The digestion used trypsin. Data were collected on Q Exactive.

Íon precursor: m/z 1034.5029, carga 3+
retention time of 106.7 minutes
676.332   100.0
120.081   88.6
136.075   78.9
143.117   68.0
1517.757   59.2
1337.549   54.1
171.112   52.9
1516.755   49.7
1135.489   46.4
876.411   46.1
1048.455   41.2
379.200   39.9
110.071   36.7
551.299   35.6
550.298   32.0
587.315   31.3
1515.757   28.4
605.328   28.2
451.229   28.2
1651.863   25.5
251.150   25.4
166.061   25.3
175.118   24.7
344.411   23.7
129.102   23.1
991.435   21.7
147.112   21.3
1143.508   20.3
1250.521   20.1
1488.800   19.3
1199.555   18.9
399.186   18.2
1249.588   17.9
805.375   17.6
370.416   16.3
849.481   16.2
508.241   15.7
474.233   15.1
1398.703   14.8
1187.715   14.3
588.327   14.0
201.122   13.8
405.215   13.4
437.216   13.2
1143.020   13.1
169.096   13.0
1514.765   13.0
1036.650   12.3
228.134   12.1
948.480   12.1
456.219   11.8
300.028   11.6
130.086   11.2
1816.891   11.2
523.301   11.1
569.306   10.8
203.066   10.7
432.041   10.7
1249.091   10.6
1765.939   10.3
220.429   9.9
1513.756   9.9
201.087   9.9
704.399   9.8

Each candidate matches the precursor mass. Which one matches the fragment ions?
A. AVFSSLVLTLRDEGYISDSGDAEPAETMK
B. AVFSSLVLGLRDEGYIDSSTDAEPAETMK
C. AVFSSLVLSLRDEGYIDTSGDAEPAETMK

A, AVFSSLVLTLRDEGYISDSGDAEPAETMK.

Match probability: 99%
What each peak is:
* 147.112 = y1
* 379.200 = y3
* 508.241 = y4
* 676.332 = y6
* 805.375 = y7
* 876.411 = y8
* 991.435 = y9
* 1048.455 = y10
* 1135.489 = y11
* 1250.521 = y12
* 1337.549 = y13
* 1143.020 = y21^2
* 1199.555 = y22^2
* 1249.091 = y23^2
* 171.112 = b2
* 405.215 = b4
* 605.328 = b6
* 704.399 = b7
* 1187.715 = b11
* 1488.800 = b14
* 1651.863 = b15
* 129.102 = y1-H2O
* 130.086 = y1-NH3
* 474.233 = b5-H2O
* 587.315 = b6-H2O
* 143.117 = a2
* 169.096 = internal PA
* 201.087 = internal AE
* 201.122 = internal SL
* 203.066 = internal SD
* 399.186 = internal PAET
* 120.081 = imm(F)
* 136.075 = imm(Y)
* 1249.588 = y23^2 M+1